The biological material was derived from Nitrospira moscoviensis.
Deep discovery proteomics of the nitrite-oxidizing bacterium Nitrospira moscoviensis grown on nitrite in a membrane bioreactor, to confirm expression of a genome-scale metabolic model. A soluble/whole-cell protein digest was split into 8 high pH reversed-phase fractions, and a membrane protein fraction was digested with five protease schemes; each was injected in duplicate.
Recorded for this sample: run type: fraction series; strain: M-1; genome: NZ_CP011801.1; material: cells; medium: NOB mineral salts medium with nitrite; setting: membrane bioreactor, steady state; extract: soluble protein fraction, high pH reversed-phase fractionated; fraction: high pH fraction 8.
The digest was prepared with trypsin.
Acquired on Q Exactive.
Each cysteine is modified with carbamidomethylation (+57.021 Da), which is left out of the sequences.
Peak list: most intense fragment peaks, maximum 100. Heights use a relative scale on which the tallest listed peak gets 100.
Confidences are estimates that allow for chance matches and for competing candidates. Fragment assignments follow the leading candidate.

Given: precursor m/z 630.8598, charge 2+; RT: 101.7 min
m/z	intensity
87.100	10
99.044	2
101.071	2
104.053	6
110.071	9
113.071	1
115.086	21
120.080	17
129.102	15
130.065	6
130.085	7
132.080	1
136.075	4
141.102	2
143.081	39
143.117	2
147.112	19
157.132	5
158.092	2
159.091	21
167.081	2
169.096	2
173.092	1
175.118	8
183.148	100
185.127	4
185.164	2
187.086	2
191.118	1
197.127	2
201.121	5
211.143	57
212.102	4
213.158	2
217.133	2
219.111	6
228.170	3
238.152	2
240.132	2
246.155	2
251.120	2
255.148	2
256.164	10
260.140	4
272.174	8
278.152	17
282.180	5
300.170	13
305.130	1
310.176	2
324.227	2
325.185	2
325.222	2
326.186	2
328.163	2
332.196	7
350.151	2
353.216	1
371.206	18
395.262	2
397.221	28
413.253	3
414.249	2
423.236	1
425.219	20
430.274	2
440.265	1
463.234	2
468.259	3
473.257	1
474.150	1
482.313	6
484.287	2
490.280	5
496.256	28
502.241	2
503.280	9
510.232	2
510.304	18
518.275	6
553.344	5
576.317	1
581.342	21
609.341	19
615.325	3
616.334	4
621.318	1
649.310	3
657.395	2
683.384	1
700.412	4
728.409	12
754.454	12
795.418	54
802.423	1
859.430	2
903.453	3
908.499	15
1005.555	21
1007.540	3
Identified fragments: 147.112 -> y1+, 278.152 -> y2+, 425.219 -> y3+, 496.256 -> y4+, 609.341 -> y5+, 795.418 -> y6+, 908.499 -> y7+, 1005.555 -> y8+, 503.280 -> y8++, 143.081 -> b2+, 256.164 -> b3+, 353.216 -> b4+, 129.102 -> y1-H2O+, 130.085 -> y1-NH3+, 260.140 -> y2-H2O+, 238.152 -> b3-H2O+, 115.086 -> a2+, 228.170 -> a3+, 325.222 -> a4+, 282.180 -> int(ALP), 324.227 -> int(LPI), 332.196 -> int(LAF), 350.151 -> int(AFM), 371.206 -> int(WLA), 395.262 -> int(ALPI), 397.221 -> int(PIW), 413.253 -> int(IWL), 463.234 -> int(LAFM), 484.287 -> int(IWLA), 510.304 -> int(LPIW), 518.275 -> int(WLAF), 581.342 -> int(PIWLA), 728.409 -> int(PIWLAF), 104.053 -> imm M, 120.080 -> imm F, 159.091 -> imm W
Match: AALPIWLAFMK
How sure: 0.99
Formula: C63H97N13O12S; Theoretical neutral mass: 1259.7100 Da; Matched intensity: 57%; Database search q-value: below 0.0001; Protein's organism: Nitrospira moscoviensis; Observed mass: 1259.705 Da; Residues whose order the peaks leave open: none